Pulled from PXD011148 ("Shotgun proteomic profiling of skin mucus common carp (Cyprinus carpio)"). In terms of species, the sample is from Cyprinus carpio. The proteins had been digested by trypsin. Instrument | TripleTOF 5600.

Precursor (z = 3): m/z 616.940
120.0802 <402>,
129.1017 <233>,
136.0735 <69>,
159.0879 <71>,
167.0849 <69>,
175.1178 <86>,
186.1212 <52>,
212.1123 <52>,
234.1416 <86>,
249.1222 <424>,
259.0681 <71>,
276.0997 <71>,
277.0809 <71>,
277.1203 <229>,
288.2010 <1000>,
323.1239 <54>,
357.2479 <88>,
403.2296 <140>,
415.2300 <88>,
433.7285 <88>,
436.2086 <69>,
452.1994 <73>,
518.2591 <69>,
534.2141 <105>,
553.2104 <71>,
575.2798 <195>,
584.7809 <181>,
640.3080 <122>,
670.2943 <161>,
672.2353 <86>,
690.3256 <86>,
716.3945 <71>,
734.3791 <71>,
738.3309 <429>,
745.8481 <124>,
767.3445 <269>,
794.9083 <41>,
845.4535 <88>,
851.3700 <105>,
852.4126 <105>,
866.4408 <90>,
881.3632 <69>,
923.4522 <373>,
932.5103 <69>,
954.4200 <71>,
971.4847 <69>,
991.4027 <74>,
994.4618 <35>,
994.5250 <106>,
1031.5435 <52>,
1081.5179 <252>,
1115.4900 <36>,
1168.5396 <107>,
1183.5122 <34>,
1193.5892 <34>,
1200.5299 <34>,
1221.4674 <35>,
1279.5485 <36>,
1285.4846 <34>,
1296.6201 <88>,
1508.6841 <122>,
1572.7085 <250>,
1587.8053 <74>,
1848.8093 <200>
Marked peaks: [(120.0802, "F immonium"), (136.0735, "Y immonium"), (175.1178, "y1"), (186.1212, "internal GK"), (249.1222, "a2"), (276.0997, "internal M[Oxidation]Q"), (277.1203, "b2"), (288.2010, "y2"), (403.2296, "y3"), (433.7285, "y7++"), (518.2591, "y4"), (575.2798, "y5"), (584.7809, "y11++"), (640.3080, "y12-NH3++"), (738.3309, "y6"), (851.3700, "y15++"), (866.4408, "y7"), (923.4522, "y8"), (1081.5179, "y10"), (1168.5396, "y11"), (1296.6201, "y12"), (1572.7085, "y14"), (1848.8093, "precursor")]
Likeliest peptide: FEEM[Oxidation]QSSAGKYGDDLR (prob. 0.99)
Share of listed intensity explained: 60%
Bonds covered: 13 of 15
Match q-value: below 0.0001
Stretches of unproven order: E3-M4, S7-A8